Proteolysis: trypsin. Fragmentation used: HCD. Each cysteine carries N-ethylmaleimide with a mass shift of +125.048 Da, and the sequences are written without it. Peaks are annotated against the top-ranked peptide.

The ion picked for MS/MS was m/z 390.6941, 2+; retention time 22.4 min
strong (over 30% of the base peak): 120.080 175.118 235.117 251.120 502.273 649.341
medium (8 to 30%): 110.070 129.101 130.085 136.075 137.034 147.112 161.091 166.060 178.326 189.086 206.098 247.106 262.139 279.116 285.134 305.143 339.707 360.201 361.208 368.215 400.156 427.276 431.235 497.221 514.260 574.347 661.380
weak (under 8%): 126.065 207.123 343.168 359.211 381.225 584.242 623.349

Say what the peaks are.
175.12 -> y1+ +R, 360.20 -> y3+ +GQ, 431.24 -> y4+ +A, 502.27 -> y5+ +A, 649.34 -> y6+ +F, 279.12 -> b2+ +MF, 251.12 -> a2+, 120.08 -> imm F

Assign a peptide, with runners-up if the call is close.
MFAAGQR
Chance of being right: 98%

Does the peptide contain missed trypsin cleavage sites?
No site was missed.